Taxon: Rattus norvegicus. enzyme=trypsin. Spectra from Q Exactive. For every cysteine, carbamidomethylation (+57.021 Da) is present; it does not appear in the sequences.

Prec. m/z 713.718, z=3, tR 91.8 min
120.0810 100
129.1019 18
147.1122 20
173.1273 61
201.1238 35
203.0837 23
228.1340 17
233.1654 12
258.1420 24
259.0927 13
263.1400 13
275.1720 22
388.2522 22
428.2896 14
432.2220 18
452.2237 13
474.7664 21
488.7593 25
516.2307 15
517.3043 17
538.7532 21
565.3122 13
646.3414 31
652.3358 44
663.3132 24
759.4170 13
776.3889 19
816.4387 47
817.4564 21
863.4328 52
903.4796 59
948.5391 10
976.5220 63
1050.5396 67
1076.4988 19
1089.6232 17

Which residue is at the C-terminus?
Lysine (K)

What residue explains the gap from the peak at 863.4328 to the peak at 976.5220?
A residue mass of 113.0841, that of leucine or isoleucine (L/I), matches the observed gap of 113.0892.

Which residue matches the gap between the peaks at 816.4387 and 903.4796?
The gap is 87.0409, which matches serine (S), residue mass 87.0320.

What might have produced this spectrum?
#1 TVVQHSPNLIFSGIEEIQK | 0.99

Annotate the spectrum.
120.0810 F immonium, 129.1019 y(1)-H2O, 147.1122 y(1), 173.1273 a(2), 201.1238 b(2), 228.1340 internal-VQ, 258.1420 y(2)-NH3, 259.0927 internal-EE, 275.1720 y(2), 388.2522 y(3), 432.2220 b(8)^2, 452.2237 internal-VQHS, 488.7593 b(9)^2, 517.3043 y(4), 565.3122 b(5), 646.3414 y(5), 652.3358 b(6), 759.4170 y(6), 816.4387 y(7), 863.4328 b(8), 903.4796 y(8), 976.5220 b(9), 1050.5396 y(9), 1089.6232 b(10)

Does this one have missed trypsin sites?
Zero missed sites.

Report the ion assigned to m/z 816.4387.
You are looking at y(7) at m/z 816.4387, which corresponds to the last 7 residues (GIEEIQK), charge 1+.

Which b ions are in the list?
b2, b5, b6, b8, b9 and b10.

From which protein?
Integrin alpha-1 (Itga1, P18614), residues 856 to 874.